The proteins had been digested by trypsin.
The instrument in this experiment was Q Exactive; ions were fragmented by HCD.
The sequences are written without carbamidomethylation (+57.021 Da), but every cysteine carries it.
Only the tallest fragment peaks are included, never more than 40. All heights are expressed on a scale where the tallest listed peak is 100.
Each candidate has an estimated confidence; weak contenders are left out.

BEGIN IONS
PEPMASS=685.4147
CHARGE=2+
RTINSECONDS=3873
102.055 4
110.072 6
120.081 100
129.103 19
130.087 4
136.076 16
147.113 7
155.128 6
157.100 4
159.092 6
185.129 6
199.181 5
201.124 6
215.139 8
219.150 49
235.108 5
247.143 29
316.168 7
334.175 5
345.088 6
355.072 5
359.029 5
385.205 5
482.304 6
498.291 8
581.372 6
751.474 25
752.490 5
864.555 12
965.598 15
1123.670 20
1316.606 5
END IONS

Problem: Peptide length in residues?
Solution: 13 amino acid residues.

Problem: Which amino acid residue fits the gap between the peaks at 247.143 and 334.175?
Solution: Delta = 87.032; match: serine (S) (residue mass 87.032).

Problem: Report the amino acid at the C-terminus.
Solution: Lysine, i.e. K.

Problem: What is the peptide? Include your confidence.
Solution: VFSATLGLVDIVK(+8)
Est. probability: 99%

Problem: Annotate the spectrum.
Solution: 120.081: immonium F, 155.128: y1+, 215.139: internal TL, 219.150: a2+, 235.108: internal FS, 247.143: b2+, 316.168: b3-H2O+, 334.175: b3+, 385.205: internal GLVD, 482.304: y4+, 581.372: y5+, 751.474: y7+, 864.555: y8+, 965.598: y9+, 1123.670: y11+

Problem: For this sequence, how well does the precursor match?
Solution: Error +3.0 ppm vs. calculated m/z 685.4127.

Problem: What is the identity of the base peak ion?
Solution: m/z 120.081 represents immonium F, namely the immonium ion of phenylalanine.

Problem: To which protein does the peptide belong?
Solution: Poly [ADP-ribose] polymerase 1 (PARP1, P09874, Homo sapiens), residues 552 to 564.

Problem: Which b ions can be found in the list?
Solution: b2 and b3.